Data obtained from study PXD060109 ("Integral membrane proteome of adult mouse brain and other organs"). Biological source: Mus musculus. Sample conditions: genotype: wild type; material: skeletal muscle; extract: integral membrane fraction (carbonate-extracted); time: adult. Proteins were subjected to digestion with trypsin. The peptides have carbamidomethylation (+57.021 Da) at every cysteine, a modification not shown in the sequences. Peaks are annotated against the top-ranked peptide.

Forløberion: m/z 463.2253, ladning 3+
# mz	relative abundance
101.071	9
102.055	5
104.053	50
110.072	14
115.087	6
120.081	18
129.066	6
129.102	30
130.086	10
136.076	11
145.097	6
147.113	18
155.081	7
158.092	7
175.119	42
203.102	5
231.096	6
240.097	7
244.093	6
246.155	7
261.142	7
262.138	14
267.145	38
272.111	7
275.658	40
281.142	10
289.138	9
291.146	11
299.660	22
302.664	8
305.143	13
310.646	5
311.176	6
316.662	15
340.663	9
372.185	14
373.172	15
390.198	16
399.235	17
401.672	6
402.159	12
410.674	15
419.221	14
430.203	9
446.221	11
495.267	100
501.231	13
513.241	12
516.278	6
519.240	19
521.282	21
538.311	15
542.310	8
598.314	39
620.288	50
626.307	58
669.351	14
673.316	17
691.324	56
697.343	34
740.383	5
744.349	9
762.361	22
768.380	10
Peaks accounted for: y1+ = 147.113, y2+ = 262.138, y3+ = 390.198, y4+ = 519.240, y5+ = 620.288, y5++ = 310.646, y6+ = 691.324, y7+ = 762.361, b4+ = 495.267, b5+ = 626.307, b6+ = 697.343, b7+ = 768.380, y1-H2O+ = 129.102, y1-NH3+ = 130.086, y3-H2O+ = 372.185, y3-NH3+ = 373.172, y4-H2O+ = 501.231, y6-H2O+ = 673.316, y7-H2O+ = 744.349, b5-NH3++ = 305.143, b6-NH3++ = 340.663, a5+ = 598.314, a6+ = 669.351, a7+ = 740.383, internal TE-CO = 203.102, internal TE = 231.096, internal QD = 244.093, immonium Q = 101.071, immonium E = 102.055, immonium M = 104.053
Top hit: IRD[Dehydrated]QMAATEQDK
Assignment confidence: high
Mods: dehydration on D3 | Theoretical neutral mass: 1386.6562 Da | Precursor mass error: -1.5 ppm | Matched intensity: 60% | Bonds covered: 8 of 11 | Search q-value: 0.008 | Source protein: Sarcoplasmic/endoplasmic reticulum calcium ATPase 1 (Atp2a1, Q8R429) | Position in protein: 235-246 | Residues the ladder does not order: I1-Q4